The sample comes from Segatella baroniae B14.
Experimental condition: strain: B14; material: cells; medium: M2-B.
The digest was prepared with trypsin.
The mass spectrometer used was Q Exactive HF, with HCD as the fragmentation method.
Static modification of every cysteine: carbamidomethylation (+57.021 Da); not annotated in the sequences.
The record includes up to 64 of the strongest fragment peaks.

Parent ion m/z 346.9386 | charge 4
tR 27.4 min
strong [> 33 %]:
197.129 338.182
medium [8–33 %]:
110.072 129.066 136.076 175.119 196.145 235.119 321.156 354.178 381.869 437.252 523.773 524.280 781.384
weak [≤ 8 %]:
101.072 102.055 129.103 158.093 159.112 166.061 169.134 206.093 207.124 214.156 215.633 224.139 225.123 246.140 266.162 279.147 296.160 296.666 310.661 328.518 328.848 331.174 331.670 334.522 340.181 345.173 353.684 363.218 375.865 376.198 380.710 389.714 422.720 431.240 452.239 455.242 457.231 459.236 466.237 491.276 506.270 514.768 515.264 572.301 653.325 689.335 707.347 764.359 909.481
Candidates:
1. QIPHKQESVYR: 99%
Modifications: none; Calculated mass: 1383.7259 Da; Mass error: -0.4 ppm; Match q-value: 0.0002; From protein: Uncharacterized protein (PBR_0995, D8DXE7); Measured neutral mass: 1383.725 Da
Fragment matches: y1 175.119 | y2 338.182 | y3 437.252 | y4 524.280 | y5 653.325 | y6 781.384 | y7 909.481 | y7++ 455.242 | y8++ 523.773 | y9++ 572.301 | y9+++ 381.869 | y1-NH3 158.093 | y2-NH3 321.156 | y4-H2O 506.270 | y6-NH3 764.359 | y8-H2O++ 514.768 | y8-NH3++ 515.264 | b2-H2O 224.139 | b2-NH3 225.123 | b4-NH3 459.236 | b7-NH3++ 422.720 | b8-NH3++ 466.237 | a1 101.072 | a2 214.156 | int. PH-CO 207.124 | int. PH 235.119 | int. HK 266.162 | int. PHKQ 491.276 | int. PHKQES 707.347 | Imm-E 102.055 | Imm-H 110.072 | Imm-Y 136.076